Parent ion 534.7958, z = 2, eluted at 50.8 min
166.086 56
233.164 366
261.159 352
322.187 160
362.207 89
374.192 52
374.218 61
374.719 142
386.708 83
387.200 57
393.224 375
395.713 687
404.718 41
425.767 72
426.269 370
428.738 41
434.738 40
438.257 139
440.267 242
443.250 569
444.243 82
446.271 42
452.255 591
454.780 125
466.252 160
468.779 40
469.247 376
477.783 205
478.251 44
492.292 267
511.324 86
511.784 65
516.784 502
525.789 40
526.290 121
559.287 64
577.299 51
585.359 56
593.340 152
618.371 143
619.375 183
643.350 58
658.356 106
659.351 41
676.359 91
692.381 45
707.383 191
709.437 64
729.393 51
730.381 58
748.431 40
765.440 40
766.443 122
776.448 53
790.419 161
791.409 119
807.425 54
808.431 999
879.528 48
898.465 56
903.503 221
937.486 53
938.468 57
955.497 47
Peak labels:
  166.09 y1
  322.19 y2
  393.22 y3
  492.29 y4
  593.34 y5
  707.38 y6
  808.43 y7
  404.72 y7²⁺
  955.50 y8
  478.25 y8²⁺
  261.16 b2
  362.21 b3
  577.30 b5
  676.36 b6
  903.50 b8
  452.26 b8²⁺
  790.42 y7-H2O
  791.41 y7-NH3
  395.71 y7-H2O²⁺
  937.49 y8-H2O
  938.47 y8-NH3
  469.25 y8-H2O²⁺
  559.29 b5-H2O
  658.36 b6-H2O
  729.39 b7-H2O
  730.38 b7-NH3
  443.25 b8-H2O²⁺
  233.16 a2
  525.79 precursor-H2O²⁺
Top candidate: IFTNTVARF
Chance of being right: 99%
Modified residues: none | Elemental formula: C50H77N13O13 | Monoisotopic mass: 1067.5764 Da | Precursor error: +0.6 ppm | Intensity explained: 63% | Bonds covered: 8 of 8 | Organism: Homo sapiens

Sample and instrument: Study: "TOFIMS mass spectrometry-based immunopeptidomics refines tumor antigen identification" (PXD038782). In terms of species, the sample is from Homo sapiens. Conditions of this sample: extract: HLA ligand immunoaffinity purification; method: Orbitrap Fusion Lumos DDA. Enzyme: none (no digestion step). How were the ions fragmented? By CID.